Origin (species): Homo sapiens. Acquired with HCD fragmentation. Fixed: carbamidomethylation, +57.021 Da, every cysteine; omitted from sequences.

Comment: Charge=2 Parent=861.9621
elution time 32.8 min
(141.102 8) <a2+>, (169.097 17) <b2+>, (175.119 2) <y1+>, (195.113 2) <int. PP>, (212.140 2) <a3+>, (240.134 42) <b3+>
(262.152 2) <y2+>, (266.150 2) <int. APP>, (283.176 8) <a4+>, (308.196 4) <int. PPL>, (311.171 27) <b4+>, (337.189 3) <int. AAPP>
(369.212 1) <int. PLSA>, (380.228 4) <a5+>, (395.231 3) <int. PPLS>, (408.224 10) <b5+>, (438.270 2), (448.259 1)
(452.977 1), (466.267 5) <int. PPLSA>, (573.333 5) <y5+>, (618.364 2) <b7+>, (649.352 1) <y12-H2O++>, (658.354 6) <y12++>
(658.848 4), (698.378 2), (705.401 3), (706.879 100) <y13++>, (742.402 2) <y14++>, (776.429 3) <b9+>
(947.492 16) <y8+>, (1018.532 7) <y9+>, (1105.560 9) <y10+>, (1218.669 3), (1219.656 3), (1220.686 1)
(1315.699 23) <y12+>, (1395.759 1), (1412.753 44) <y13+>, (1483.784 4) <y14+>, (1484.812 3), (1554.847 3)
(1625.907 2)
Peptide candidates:
1. PAAAPPLSAPNYPTISR [99%]
Monoisotopic mass: 1721.9101 Da
Mass error: -0.2 ppm
Matched intensity: 93%
Order not shown by the fragments: P1-A2, P6-L7, P10-Y12, P13-I15